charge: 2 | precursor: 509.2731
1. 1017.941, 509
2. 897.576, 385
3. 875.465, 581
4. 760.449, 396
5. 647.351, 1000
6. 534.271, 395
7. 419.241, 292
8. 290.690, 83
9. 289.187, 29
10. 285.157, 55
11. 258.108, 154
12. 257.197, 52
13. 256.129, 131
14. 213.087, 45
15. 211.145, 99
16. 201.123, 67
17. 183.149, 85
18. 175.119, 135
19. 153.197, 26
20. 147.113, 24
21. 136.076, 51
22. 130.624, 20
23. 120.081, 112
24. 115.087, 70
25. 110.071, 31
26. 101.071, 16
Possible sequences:
1) AADLLDLMR, confident, 99%
Formula: C43H76N12O14S
Monoisotopic mass: 1016.5325 Da
Error: -0.8 ppm
Intensity explained: 62%
Observed mass: 1016.532 Da
Peak assignments: y(1) (175.119), y(3) (419.241), y(4) (534.271), y(5) (647.351), y(6) (760.449), y(7) (875.465), b(3) (258.108), a(2) (115.087)

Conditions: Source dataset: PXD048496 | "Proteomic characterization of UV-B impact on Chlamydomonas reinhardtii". Species of origin: Chlamydomonas reinhardtii. Conditions of this sample: material: cells, membrane-enriched pellet; treatment: UV-B; time: 16 h; medium: High Salt Medium. The protease used was trypsin. Spectra from Q Exactive HF.